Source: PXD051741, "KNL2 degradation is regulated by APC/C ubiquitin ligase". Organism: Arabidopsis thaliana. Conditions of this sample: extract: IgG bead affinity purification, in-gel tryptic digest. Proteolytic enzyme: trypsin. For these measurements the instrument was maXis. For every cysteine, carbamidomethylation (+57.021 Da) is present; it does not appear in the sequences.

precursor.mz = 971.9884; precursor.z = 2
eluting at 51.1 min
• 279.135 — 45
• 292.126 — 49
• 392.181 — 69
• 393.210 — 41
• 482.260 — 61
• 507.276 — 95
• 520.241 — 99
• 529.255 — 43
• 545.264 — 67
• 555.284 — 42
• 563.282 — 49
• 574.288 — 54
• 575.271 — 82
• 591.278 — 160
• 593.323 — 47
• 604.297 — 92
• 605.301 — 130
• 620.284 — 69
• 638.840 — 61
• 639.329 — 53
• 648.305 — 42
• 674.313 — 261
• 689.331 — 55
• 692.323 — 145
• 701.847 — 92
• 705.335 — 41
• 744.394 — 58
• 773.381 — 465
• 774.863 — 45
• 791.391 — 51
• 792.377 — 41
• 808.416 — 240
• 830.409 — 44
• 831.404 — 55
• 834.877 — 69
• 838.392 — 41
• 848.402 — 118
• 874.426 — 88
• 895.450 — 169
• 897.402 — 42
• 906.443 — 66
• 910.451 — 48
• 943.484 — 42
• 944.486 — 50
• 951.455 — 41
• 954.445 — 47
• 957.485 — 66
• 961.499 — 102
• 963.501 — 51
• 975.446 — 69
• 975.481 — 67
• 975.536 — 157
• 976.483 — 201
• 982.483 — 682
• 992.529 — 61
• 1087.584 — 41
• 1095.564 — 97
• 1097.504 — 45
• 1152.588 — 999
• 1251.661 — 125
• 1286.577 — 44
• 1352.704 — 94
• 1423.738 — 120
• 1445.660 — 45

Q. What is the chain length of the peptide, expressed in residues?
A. Residues: 19.

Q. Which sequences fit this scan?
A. DIYQATVGISSPGFTTSAK (almost certain, 99%)

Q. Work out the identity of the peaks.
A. y(12) (1152.59); y(10) (982.48); b(7)-H2O (773.38); b(6)-H2O (674.31); y(8) (808.42); y(9) (895.45); b(5) (591.28); b(6) (692.32); y(13) (1251.66); y(15) (1423.74); b(9) (961.50); b(4) (520.24); y(11) (1095.56); y(5) (507.28); y(14) (1352.70); b(3) (392.18); b(7) (791.39); b(9)-H2O isotope (944.49); a(5) (563.28); b(8)-H2O (830.41); b(9)-H2O (943.48)

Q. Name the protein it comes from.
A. (thale cress) hypothetical protein (AT9943_LOCUS14298, A0A7G2EWY5), residues 1199 to 1217 (shared; other genes: 5).

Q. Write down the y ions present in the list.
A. y5, y8, y9, y10, y11, y12, y13, y14 and y15.